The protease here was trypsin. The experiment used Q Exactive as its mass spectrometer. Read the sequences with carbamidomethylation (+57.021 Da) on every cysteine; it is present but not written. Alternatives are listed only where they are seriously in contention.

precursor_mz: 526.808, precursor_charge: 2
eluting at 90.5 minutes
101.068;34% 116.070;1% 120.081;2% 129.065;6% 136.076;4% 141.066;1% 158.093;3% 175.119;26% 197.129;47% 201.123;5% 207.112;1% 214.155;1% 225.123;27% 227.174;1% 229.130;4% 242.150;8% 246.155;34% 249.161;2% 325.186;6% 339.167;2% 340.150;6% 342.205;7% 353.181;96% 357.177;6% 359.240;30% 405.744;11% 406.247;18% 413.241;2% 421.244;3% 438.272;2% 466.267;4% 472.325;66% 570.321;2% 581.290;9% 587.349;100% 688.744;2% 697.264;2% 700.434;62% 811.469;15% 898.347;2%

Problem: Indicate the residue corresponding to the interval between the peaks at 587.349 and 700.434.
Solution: The spacing of 113.085 matches leucine or isoleucine (L/I), whose residue mass is 113.084.

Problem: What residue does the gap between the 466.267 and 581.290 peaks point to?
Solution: The observed gap, 115.023, agrees with the residue mass of aspartate (D), 115.027.

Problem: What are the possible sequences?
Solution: [-17.0265]-QLQLDLLAR
Chance of being right: 0.99

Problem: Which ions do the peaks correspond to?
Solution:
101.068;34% [unknown] 116.070;1% [unknown] 120.081;2% [unknown] 129.065;6% [unknown] 136.076;4% [unknown] 141.066;1% [unknown] 158.093;3% [y1-NH3] 175.119;26% [y1] 197.129;47% [a2] 201.123;5% [unknown] 207.112;1% [b2-H2O] 214.155;1% [internal LQ-CO] 225.123;27% [b2] 227.174;1% [internal LL] 229.130;4% [y2-NH3] 242.150;8% [internal LQ] 246.155;34% [y2] 249.161;2% [unknown] 325.186;6% [a3] 339.167;2% [unknown] 340.150;6% [unknown] 342.205;7% [y6-NH3++] 353.181;96% [b3] 357.177;6% [internal QLD] 359.240;30% [y3] 405.744;11% [y7-H2O++] 406.247;18% [unknown] 413.241;2% [internal DLLA] 421.244;3% [unknown] 438.272;2% [a4] 466.267;4% [b4] 472.325;66% [y4] 570.321;2% [y5-NH3] 581.290;9% [b5] 587.349;100% [y5] 688.744;2% [unknown] 697.264;2% [unknown] 700.434;62% [y6] 811.469;15% [y7-NH3] 898.347;2% [unknown]